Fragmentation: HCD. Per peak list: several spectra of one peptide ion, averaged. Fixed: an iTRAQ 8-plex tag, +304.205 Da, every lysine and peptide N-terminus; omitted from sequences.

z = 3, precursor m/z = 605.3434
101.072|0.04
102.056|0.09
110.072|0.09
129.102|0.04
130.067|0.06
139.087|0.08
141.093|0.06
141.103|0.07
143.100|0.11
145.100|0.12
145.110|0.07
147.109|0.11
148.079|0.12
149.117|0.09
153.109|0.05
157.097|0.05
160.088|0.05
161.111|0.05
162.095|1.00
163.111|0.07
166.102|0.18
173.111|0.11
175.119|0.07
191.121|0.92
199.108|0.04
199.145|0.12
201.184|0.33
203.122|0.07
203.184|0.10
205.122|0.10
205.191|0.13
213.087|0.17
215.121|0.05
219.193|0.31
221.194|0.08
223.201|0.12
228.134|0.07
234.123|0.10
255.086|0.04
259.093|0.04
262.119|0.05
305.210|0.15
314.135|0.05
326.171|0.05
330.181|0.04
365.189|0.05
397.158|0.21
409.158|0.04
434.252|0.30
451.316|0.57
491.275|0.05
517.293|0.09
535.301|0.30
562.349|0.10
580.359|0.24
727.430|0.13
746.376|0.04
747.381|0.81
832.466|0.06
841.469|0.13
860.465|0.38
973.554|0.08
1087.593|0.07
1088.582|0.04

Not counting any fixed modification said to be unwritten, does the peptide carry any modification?
No, none to report.

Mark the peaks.
451.316 y1; 580.359 y2; 727.430 y3; 841.469 y4; 434.252 b1; 535.301 b2; 747.381 b4; 860.465 b5; 973.554 b6; 1087.593 b7; 562.349 y2-H2O; 517.293 b2-H2O; 832.466 a5; 314.135 int. TPD; 326.171 int. PDL; 102.056 E immonium; 305.210 cleaved tag; 1088.582 b7 isotope

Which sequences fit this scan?
ETPDLLNFEK [high, 99%]

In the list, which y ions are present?
y1, y2, y3 and y4.